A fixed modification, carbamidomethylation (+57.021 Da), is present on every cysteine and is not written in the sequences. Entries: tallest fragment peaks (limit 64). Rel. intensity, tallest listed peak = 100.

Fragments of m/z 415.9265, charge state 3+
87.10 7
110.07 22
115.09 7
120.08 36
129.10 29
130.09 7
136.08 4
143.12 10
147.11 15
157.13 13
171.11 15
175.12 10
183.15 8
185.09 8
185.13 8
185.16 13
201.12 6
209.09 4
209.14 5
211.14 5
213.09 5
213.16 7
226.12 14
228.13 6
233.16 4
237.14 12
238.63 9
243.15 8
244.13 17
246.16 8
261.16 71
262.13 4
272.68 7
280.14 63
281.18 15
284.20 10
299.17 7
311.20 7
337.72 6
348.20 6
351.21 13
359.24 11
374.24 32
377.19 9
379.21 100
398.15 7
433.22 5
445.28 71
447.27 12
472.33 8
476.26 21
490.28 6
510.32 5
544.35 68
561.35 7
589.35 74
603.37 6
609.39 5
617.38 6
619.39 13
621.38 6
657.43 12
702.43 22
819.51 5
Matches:
#1 AAHVPLIVAINK (0.99)
Modifications: none
Formula: C58H100N16O14
Calculated monoisotopic mass: 1244.7605 Da
Error: -2.3 ppm
Explained intensity: 78%
Backbone bonds with an ion: 9 of 11
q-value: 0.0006
From protein: Translation initiation factor IF-2 (infB, A0ABX6EI45)
Residues: 469-480
Observed mass: 1244.758 Da
Matched peaks: 110.07 [Imm-H], 115.09 [a2], 129.10 [y1-H2O], 130.09 [y1-NH3], 143.12 [internal VA-CO], 147.11 [y1], 157.13 [internal AI-CO], 171.11 [internal VA], 183.15 [internal PL-CO], 185.13 [internal AI], 185.16 [internal IV-CO], 209.14 [internal HV-CO], 211.14 [internal PL], 213.16 [internal IV], 228.13 [internal IN], 237.14 [internal HV], 238.63 [b5^2], 243.15 [y2-H2O], 244.13 [y2-NH3], 261.16 [y2], 262.13 [b3-H2O], 272.68 [y5^2], 280.14 [b3], 284.20 [internal IVA], 299.17 [internal AIN], 351.21 [a4], 374.24 [y3], 379.21 [b4], 445.28 [y4], 447.27 [internal HVPL], 476.26 [b5], 544.35 [y5], 561.35 [a6], 589.35 [b6], 657.43 [y6], 702.43 [b7]

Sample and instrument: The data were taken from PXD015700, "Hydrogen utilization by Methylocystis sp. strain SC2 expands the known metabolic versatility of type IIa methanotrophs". Source species: Methylocystis hydrogenophila. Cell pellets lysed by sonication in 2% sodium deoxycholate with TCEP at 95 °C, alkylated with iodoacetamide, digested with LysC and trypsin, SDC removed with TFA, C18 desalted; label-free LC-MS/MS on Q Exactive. Conditions of this sample: strain: SC2; material: cells. Proteolysis was carried out with trypsin. For these measurements the instrument was Q Exactive.